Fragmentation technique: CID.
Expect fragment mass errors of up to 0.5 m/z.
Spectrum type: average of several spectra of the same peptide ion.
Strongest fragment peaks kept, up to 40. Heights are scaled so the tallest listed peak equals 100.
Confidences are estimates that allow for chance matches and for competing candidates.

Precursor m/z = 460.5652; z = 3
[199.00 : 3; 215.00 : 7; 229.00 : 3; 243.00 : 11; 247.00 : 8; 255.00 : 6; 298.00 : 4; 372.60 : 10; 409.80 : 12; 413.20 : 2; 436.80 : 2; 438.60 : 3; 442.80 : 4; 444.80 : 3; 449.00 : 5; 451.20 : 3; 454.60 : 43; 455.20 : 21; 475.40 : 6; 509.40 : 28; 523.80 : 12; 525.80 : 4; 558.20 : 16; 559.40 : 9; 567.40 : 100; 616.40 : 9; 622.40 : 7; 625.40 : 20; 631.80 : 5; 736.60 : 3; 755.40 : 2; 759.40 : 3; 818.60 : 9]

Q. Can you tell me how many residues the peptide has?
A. Peptide length = 12 residues.

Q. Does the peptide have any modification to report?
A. No reportable modification.

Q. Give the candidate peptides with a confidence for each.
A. MDSPMPVIPHQK
Certainty: 99%

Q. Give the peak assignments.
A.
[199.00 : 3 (?); 215.00 : 7 (?); 229.00 : 3 (?); 243.00 : 11 (?); 247.00 : 8 (b2); 255.00 : 6 (?); 298.00 : 4 (?); 372.60 : 10 (?); 409.80 : 12 (y7 2+); 413.20 : 2 (b4-H2O); 436.80 : 2 (?); 438.60 : 3 (?); 442.80 : 4 (?); 444.80 : 3 (?); 449.00 : 5 (?); 451.20 : 3 (?); 454.60 : 43 (precursor-H2O 3+); 455.20 : 21 (?); 475.40 : 6 (y8 2+); 509.40 : 28 (y4); 523.80 : 12 (y9 2+); 525.80 : 4 (?); 558.20 : 16 (?); 559.40 : 9 (?); 567.40 : 100 (y10 2+); 616.40 : 9 (?); 622.40 : 7 (y5); 625.40 : 20 (?); 631.80 : 5 (?); 736.60 : 3 (?); 755.40 : 2 (?); 759.40 : 3 (?); 818.60 : 9 (y7)]